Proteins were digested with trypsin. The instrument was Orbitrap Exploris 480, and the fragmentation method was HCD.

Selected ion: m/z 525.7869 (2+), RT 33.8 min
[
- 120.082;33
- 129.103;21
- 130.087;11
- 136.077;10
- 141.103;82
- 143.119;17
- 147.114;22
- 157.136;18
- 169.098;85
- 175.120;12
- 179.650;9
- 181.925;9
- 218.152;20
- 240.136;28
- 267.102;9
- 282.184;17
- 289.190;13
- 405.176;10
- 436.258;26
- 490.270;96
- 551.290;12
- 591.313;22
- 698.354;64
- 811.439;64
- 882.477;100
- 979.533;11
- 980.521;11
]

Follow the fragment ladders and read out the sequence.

The precursor ion at m/z 525.7869 carries charge 2+, so its neutral mass is 1049.559 Da.

y ions read from the C-terminal end; the starting point is water plus a proton (19.018):
y1 147.114: +128.096 = K
y2 218.152: +71.038 = A
y3 289.190: +71.038 = A
y4 436.258: +147.068 = F
y5 551.290: +115.032 = D
y6 698.354: +147.064 = F
y7 811.439: +113.085 = L/I
y8 882.477: +71.038 = A
y9 979.533: +97.056 = P
How far from the last y ion to MH+? 71.03 = A

b ladder, read from the N-terminal end, beginning with a proton (1.007):
b2 169.098: +168.091 = a gap that may be A + P (this step gives no order)
b3 240.136: +71.038 = A

Peptide: APALFDFAAK | calculated mass: 1049.555 Da. Telling L from I takes more than these masses.

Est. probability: 99%
Peak assignments: 120.082 = immonium F | 129.103 = y(1)-H2O | 130.087 = y(1)-NH3 | 141.103 = a(2) | 147.114 = y(1) | 169.098 = b(2) | 218.152 = y(2) | 240.136 = b(3) | 282.184 = internal PAL | 289.190 = y(3) | 436.258 = y(4) | 490.270 = y(9)++ | 551.290 = y(5) | 698.354 = y(6) | 811.439 = y(7) | 882.477 = y(8) | 979.533 = y(9)